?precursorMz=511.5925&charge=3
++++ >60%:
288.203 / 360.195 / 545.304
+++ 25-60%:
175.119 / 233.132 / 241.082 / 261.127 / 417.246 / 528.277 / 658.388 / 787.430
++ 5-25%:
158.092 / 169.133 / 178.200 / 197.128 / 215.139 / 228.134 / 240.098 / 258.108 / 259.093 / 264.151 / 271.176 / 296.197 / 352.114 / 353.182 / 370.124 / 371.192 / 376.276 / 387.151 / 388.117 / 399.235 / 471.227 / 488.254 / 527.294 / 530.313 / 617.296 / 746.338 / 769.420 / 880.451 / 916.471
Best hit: M(+15.99)LVQEEELQEIR
Assignment confidence: confident
Mods: oxidation on M1
Formula: C64H109N17O24S
Mass error: +0.3 ppm
Backbone bonds with an ion: 10 of 11
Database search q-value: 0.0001
Order not shown by the fragments: M1-L2
Peak identities: 175.12 (y1), 288.20 (y2), 417.25 (y3), 545.30 (y4), 658.39 (y5), 787.43 (y6), 916.47 (y7), 261.13 (b2), 360.20 (b3), 488.25 (b4), 617.30 (b5), 746.34 (b6), 158.09 (y1-NH3), 271.18 (y2-NH3), 399.24 (y3-H2O), 527.29 (y4-H2O), 528.28 (y4-NH3), 264.15 (y4-H2O^2), 769.42 (y6-H2O), 197.13 (b2-CH4SO), 296.20 (b3-CH4SO), 471.23 (b4-NH3), 233.13 (a2), 228.13 (internal VQ), 240.10 (internal QE-H2O), 241.08 (internal EE-H2O), 258.11 (internal QE), 259.09 (internal EE), 353.18 (internal ELQ-H2O), 371.19 (internal ELQ), 387.15 (internal QEE)

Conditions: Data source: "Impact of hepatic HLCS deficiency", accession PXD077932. Taxonomy: Mus musculus. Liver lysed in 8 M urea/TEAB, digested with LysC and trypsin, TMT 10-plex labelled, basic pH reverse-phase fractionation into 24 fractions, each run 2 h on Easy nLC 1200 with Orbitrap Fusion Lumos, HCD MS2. Conditions of this sample: run type: fraction series; material: liver; genotype: Hlcs floxed; time: 24 h fasted; tmt mix: eGFP-injected control and iCre-injected Hlcs liver knockout; fraction: 10. Proteolysis was carried out with trypsin. Fragmentation: HCD; instrument: Orbitrap Fusion Lumos.